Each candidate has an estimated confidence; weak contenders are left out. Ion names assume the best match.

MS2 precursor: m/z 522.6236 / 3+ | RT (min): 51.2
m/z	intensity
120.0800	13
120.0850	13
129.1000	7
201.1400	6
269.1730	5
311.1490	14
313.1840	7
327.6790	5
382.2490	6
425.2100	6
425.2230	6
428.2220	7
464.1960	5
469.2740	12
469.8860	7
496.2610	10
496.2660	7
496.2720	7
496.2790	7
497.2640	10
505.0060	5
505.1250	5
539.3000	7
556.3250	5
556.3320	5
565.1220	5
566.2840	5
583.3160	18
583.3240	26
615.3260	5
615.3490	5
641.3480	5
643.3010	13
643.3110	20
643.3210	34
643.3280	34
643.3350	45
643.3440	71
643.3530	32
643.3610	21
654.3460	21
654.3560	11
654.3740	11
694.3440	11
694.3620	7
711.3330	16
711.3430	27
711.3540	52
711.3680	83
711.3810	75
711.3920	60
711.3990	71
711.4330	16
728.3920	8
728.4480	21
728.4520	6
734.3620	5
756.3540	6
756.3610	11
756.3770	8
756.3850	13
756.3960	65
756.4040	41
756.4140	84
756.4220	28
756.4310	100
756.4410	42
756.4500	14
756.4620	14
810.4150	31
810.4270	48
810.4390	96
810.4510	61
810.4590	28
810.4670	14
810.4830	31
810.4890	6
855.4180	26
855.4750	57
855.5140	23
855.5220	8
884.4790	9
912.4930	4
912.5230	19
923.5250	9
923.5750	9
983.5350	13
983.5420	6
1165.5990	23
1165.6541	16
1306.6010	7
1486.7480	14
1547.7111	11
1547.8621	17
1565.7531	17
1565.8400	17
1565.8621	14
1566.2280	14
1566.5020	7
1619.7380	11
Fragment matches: imm(F) at 120.0800 | y6++ at 327.6790 | y3 at 382.2490 | y4 at 469.2740 | b4 at 496.2610 | y5-NH3 at 566.2840 | y5 at 583.3160 | b5 at 643.3280 | y6 at 654.3560 | y7-NH3 at 694.3440 | y7 at 711.3810 | b6 at 756.4140 | y8 at 810.4510 | b7 at 855.4750 | b8 at 912.4930 | y9 at 923.5250 | b9 at 983.5420 | precursor at 1565.8400
Rank 1: NRPQFLVGANSLLH (99%)
Formula: C70H112N22O19
Monoisotopic mass: 1564.8474 Da
Precursor mass error: +1.0 ppm
Matched intensity: 21%
Bond coverage: 8 of 13
Measured neutral mass: 1564.849 Da
Peptide ends: one end was not made by the enzyme
Residues whose order the peaks leave open: N1-Q4, L12-H14

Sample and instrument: The biological material was derived from Gossypium hirsutum. Alkaline protein extraction and acid precipitation, then 0.34 M phosphoric acid in 95% ethanol gossypol removal. Filter-based trypsin digestion. Nano-LC C18, 75 min gradient, TripleTOF 6600 data-dependent acquisition, top 30 precursors. Sample details: material: cottonseed meal protein isolate; treatment: gossypol removal (phosphoric acid in ethanol). Digestion of the proteins employed trypsin. The instrument was TripleTOF 6600.